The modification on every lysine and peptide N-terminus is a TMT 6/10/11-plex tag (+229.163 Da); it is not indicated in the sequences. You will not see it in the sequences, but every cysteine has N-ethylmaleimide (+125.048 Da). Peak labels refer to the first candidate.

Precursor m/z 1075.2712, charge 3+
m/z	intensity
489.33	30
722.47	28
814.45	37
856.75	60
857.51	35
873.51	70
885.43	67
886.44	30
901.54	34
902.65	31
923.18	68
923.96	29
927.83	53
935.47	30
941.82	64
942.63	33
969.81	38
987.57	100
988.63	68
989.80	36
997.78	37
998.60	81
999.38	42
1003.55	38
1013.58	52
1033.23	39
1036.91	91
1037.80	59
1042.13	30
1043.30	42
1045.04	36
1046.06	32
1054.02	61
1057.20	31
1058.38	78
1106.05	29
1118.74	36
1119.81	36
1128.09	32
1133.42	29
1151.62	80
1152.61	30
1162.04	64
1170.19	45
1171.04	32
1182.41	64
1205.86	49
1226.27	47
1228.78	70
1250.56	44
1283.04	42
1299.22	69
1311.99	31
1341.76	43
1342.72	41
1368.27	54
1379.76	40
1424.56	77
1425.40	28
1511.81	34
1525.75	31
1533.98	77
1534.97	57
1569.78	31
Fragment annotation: 814.45 y5; 1013.58 y7 +QA; 1228.78 y9 +SQ; 1341.76 y10 +I; 1511.81 y12 +GI; 1128.09 y16(2+); 923.18 y21(3+); 856.75 b6; 969.81 b7 +I; 998.60 b14(2+); 1042.13 b15(2+) +S; 1106.05 b16(2+) +Q; 1170.19 b17(2+) +Q; 1205.86 b18(2+) +A; 1342.72 y10 iso1
Match: NNLTALIQKEEGIISQQASYMGK 0.90
PTMs: only the fixed ones; Error: +0.8 ppm; Bond coverage: 10 of 22; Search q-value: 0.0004; Protein: Nesprin-2 (Syne2, Q6ZWQ0); Taxon: Mus musculus; Observed mass: 3222.792 Da

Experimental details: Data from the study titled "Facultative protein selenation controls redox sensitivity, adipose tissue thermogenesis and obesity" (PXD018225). Sample species: Mus musculus. The proteins underwent trypsin digestion. The instrument was LTQ Orbitrap Velos, and the fragmentation method was CID. The fragment scans are low resolution (about ±0.5 m/z).